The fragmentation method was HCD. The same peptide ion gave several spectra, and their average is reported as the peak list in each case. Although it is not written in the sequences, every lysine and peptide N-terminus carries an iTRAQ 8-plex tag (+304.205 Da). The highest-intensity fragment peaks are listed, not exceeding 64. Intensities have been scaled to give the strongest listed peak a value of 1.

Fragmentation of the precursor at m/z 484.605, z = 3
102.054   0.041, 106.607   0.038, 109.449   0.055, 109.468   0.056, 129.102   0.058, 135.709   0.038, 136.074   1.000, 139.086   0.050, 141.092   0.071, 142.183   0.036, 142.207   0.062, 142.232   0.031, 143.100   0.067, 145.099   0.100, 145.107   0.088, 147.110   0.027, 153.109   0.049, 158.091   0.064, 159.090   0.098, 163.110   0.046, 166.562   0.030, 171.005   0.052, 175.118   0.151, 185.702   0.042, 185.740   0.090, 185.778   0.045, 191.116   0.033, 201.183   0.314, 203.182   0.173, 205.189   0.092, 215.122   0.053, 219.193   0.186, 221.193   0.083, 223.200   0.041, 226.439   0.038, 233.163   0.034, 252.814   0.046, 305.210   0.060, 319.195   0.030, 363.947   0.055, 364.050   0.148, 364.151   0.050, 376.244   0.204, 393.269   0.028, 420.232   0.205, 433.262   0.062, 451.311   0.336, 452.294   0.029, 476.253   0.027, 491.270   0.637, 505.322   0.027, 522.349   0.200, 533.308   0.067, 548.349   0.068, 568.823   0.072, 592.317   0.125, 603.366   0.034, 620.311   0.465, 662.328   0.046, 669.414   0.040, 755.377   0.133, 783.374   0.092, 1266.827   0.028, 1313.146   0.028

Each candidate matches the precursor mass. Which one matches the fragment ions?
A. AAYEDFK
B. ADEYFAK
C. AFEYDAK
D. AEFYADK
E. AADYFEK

Option B. Number of matched b and y ions: 2 for A, 7 for B, 4 for C, 3 for D and 2 for E.

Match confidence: confident
Peak annotations:
  102.054 imm(E)
  136.074 imm(Y)
  305.210 whole tag
  376.244 b1
  451.311 y1
  491.270 b2
  505.322 y2-NH3
  522.349 y2
  592.317 a3
  620.311 b3
  669.414 y3
  755.377 a4
  783.374 b4